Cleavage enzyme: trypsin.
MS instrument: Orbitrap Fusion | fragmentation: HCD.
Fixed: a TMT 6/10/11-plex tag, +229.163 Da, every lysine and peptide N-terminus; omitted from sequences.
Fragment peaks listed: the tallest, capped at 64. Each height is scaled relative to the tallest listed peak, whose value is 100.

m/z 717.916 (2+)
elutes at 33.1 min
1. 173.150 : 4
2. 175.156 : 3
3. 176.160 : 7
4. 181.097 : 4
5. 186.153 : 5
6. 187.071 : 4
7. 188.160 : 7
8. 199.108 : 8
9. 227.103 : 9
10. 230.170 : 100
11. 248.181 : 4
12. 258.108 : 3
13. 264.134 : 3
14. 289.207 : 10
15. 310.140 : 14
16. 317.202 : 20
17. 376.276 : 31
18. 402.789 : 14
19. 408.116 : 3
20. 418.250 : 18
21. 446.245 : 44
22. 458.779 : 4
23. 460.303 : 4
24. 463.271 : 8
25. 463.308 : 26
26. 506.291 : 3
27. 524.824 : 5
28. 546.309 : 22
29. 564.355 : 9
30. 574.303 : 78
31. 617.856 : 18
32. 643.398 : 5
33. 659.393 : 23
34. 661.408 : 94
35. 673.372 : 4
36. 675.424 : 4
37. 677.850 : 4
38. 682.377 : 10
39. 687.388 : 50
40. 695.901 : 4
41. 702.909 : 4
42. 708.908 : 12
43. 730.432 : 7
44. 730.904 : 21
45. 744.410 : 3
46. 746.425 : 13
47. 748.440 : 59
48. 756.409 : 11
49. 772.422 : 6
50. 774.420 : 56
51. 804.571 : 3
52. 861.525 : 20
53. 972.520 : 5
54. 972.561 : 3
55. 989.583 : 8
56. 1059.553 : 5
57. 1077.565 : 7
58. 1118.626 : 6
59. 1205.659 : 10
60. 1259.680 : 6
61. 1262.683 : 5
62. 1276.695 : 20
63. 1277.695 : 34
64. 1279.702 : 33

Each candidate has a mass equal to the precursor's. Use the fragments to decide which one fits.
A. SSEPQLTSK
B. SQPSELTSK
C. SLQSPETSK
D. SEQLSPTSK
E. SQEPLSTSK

D
Matched b and y fragment ions: 7 for A, 7 for B, 7 for C, 15 for D and 9 for E.

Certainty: very strong, 99%
Peak assignments:
- internal PT-H2O, 181.097
- internal PT, 199.108
- intact tag, 230.170
- internal EQ, 258.108
- a1, 289.207
- b1, 317.202
- y1, 376.276
- a2, 418.250
- b2, 446.245
- y2, 463.308
- a3, 546.309
- y3, 564.355
- b3, 574.303
- y4-H2O, 643.398
- a4, 659.393
- y4, 661.408
- b4, 687.388
- precursor-H2O 2+, 708.908
- y5-H2O, 730.432
- a5, 746.425
- y5, 748.440
- b5-H2O, 756.409
- b5, 774.420
- y6, 861.525
- b7, 972.520
- y7-NH3, 972.561
- y7, 989.583
- b8, 1059.553
- y8, 1118.626